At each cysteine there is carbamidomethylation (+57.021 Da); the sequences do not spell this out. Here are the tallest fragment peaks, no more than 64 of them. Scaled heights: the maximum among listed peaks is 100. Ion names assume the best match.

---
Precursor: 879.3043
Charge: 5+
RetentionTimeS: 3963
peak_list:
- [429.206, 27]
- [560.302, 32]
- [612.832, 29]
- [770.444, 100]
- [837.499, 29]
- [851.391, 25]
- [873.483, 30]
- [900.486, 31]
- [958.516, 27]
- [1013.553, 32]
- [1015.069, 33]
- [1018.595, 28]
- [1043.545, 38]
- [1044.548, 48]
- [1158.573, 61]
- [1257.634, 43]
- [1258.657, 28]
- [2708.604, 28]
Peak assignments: y5 (560.30), y7 (770.44), y10 (1043.55), y11 (1158.57), y12 (1257.63), y18++ (958.52), y19++ (1015.07), b8 (900.49), b9 (1013.55), b15++ (873.48), y4-H2O (429.21), b11-H2O++ (612.83), y10 M+1 (1044.55)
Assignment: VIGFKPEEIQTVYKILAAILHLGNLKFVVDGDTPLIENGK (confidence 0.90)
Formula: C205H331N49O57
Error: +7.8 ppm
Explained intensity: 79%
Backbone bonds with an ion: 10 of 39
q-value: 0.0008
From protein: Unconventional myosin-Id (MYO1D, O94832)
Residues: 256-295
Species: Homo sapiens
Observed mass: 4391.485 Da
Order not shown by the fragments: V1-E8, Q10-I15, L16-H21, G23-V28, G31-T33, P34-L35, I36-K40

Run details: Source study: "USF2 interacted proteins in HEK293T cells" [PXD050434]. The sample material stems from Homo sapiens. Recorded for this sample: strain: HEK293T; material: cells; genotype: overexpression of GFP-USF2; treatment: GFP-Trap pull-down (bait GFP-USF2); extract: GFP-Trap eluate. Cleaved with trypsin. For these measurements the instrument was Orbitrap Exploris 240 and fragmentation was done by HCD.